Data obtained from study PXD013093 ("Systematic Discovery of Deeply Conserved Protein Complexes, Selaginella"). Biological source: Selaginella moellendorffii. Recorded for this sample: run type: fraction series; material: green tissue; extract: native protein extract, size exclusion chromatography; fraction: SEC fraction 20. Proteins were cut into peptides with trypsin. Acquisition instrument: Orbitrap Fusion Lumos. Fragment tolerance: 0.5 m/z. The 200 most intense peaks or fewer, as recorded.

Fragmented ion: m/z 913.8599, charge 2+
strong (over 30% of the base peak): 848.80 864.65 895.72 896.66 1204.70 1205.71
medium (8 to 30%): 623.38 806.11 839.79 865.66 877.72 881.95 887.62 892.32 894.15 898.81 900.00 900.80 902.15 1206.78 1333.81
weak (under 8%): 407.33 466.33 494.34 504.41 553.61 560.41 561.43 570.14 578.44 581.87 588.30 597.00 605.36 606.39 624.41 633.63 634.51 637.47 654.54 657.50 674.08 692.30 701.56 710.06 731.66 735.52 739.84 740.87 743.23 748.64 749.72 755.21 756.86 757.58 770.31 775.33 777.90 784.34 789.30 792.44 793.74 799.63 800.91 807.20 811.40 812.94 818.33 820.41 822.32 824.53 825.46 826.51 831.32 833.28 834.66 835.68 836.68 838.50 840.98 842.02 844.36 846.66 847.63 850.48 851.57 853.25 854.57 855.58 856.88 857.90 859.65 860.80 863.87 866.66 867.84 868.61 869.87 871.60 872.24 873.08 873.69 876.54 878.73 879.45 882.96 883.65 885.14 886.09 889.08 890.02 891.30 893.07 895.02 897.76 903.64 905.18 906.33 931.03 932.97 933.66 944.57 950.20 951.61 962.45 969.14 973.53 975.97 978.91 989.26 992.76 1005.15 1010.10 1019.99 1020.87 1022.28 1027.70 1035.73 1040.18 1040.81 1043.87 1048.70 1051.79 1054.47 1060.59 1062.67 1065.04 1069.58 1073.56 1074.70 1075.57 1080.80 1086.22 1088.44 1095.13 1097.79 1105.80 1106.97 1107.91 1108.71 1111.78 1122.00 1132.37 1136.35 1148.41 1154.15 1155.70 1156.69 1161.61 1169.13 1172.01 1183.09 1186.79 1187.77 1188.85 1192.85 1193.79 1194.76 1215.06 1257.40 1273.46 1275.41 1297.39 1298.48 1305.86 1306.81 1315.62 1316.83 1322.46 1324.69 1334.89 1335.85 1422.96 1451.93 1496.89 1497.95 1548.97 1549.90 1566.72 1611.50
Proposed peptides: {"SENYEPDDEDEKDEL": "99%"}
Molecular formula: C74H107N17O37
Matched intensity: 21%
Backbone bonds with an ion: 9 of 14
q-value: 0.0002
Assigned peaks: y4+ 504.41 | y5+ +E 633.63 | y6+ +D 748.64 | y7+ +E 877.72 | y10+ +PDD 1204.70 | y11+ +E 1333.81 | y13++ +NY 806.11 | b4+ 494.34 | b5+ +E 623.38 | b13+ 1566.72 | b14++ +E 848.80 | b5-NH3+ 606.39 | b5+ isotope 624.41 | y6+ isotope 749.72 | y7+ isotope 878.73 | y10+ isotope 1205.71 | y11+ isotope 1334.89